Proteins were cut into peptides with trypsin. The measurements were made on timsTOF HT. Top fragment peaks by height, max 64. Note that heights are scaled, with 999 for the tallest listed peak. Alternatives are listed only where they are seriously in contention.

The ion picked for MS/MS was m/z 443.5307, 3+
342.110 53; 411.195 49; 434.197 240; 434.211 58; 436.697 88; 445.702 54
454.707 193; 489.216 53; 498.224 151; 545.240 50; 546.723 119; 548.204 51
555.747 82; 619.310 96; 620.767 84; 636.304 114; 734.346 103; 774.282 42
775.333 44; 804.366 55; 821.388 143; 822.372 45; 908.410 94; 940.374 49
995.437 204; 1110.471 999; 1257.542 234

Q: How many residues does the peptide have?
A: 13 residues in total.

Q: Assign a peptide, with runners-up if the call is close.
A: AFDSSSDGKN(deam)GSR
Confidence: 90%

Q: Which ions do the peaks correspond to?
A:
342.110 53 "none"; 411.195 49 "y8^2+"; 434.197 240 "y4"; 434.211 58 "none"; 436.697 88 "none"; 445.702 54 "y9-H2O^2+"
454.707 193 "y9^2+"; 489.216 53 "y10-H2O^2+"; 498.224 151 "y10^2+"; 545.240 50 "none"; 546.723 119 "y11-H2O^2+"; 548.204 51 "none"
555.747 82 "y11^2+"; 619.310 96 "y6"; 620.767 84 "y12-NH3^2+"; 636.304 114 "none"; 734.346 103 "y7"; 774.282 42 "none"
775.333 44 "none"; 804.366 55 "none"; 821.388 143 "y8"; 822.372 45 "none"; 908.410 94 "y9"; 940.374 49 "none"
995.437 204 "y10"; 1110.471 999 "y11"; 1257.542 234 "y12"

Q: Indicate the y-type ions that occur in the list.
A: y4, y6, y7, y8, y9, y10, y11 and y12.

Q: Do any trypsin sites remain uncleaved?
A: 1 in total, after K9.